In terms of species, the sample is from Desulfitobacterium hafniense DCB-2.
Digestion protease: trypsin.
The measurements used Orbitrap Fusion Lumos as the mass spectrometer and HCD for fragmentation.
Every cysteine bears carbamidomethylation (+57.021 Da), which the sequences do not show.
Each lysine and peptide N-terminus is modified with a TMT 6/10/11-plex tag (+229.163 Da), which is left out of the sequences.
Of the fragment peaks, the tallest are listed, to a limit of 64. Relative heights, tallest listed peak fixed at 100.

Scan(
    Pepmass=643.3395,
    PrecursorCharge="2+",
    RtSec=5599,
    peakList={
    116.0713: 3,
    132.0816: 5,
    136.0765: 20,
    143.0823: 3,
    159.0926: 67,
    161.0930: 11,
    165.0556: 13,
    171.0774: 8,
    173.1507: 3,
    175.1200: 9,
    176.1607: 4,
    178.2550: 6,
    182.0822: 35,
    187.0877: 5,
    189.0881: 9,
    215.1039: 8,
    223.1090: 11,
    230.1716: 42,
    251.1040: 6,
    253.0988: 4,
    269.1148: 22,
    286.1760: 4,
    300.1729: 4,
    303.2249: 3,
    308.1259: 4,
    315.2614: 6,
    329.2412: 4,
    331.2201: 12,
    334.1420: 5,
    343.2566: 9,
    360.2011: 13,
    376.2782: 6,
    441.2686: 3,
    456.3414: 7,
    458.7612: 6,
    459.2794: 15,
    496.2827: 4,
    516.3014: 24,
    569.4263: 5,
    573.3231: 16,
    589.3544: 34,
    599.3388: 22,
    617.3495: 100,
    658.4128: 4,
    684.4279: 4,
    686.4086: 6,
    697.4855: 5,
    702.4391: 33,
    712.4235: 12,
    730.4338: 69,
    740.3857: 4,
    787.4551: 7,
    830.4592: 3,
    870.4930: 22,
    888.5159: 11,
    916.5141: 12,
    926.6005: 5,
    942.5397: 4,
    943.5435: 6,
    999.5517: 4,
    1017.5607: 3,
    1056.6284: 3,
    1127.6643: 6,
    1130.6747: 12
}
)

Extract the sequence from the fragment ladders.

The neutral mass of the precursor (m/z 643.3395, 2+) is 1284.664 Da.

b-ion ladder, read starting at the N-terminus, from a single proton (1.007):
b1 331.2201: +330.2128 = T with the terminal +229.16
b2 459.2794: +128.0593 = Q
b3 516.3014: +57.0220 = G
b4 617.3495: +101.0481 = T
b5 730.4338: +113.0843 = L/I
b6 916.5141: +186.0803 = W
b7 1017.5607: +101.0466 = T
Last b ion to whole peptide (MH+, less water): 250.10 = possibly S + Y

That gives TQGTLWT(250.10 Da); these steps do not settle the rest. Any L could be I.

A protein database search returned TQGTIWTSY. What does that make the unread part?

250.10 = SY (calculated 250.095)
Its calculated mass is 1284.655 Da, and the precursor gives 1284.664.

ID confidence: high, 99%
Annotated peaks:
Imm-Y	136.0765
Imm-W	159.0926
internal TS-CO	161.0930
internal TS-H2O	171.0774
y1	182.0822
internal TS	189.0881
cleaved tag	230.1716
y2-H2O	251.1040
y2	269.1148
internal IW	300.1729
a1	303.2249
b1	331.2201
b2-H2O	441.2686
b2	459.2794
b3	516.3014
a4	589.3544
b4-H2O	599.3388
b4	617.3495
a5	702.4391
b5-H2O	712.4235
b5	730.4338
a6	888.5159
b6	916.5141
b7-H2O	999.5517
b7	1017.5607